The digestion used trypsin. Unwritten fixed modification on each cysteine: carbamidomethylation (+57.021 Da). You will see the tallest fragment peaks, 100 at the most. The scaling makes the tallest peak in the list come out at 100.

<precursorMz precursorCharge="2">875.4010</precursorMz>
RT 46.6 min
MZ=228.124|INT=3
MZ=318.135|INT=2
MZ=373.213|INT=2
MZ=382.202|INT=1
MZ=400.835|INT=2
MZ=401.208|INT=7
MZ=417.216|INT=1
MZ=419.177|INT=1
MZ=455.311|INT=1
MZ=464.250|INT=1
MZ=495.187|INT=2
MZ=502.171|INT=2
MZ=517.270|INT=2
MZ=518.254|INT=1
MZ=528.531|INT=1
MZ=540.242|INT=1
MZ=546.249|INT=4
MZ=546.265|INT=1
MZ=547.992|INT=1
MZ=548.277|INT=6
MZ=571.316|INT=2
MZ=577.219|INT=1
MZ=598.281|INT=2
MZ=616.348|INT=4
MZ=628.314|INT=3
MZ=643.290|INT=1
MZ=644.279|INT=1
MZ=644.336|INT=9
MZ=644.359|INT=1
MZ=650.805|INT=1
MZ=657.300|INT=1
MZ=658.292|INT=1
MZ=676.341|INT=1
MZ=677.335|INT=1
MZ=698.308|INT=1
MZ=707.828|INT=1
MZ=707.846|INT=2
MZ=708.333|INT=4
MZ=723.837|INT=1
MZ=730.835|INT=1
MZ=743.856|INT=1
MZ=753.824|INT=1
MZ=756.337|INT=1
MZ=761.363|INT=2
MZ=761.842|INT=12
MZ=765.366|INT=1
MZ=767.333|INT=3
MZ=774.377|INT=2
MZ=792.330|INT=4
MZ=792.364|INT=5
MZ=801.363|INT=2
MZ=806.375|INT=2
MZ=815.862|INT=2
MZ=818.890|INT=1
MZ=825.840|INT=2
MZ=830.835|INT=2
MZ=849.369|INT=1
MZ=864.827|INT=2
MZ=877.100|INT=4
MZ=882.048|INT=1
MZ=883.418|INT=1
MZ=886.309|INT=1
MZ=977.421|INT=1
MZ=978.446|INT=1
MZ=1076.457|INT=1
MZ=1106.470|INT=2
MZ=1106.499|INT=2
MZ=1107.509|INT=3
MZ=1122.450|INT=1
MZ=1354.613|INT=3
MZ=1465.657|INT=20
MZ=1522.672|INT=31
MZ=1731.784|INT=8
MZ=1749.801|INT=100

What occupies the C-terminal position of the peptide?
Arginine, written R.

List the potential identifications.
NLGPYVENADEFPER 0.99

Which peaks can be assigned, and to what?
401.208 = y3, 548.277 = y4, 677.335 = y5, 792.364 = y6, 977.421 = y8, 1106.470 = y9, 1465.657 = y12, 1522.672 = y13, 761.842 = y13²⁺, 382.202 = b4, 644.336 = b6, 756.337 = b7-NH3, 1749.801 = precursor

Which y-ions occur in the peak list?
y3, y4, y5, y6, y8, y9, y12 and y13.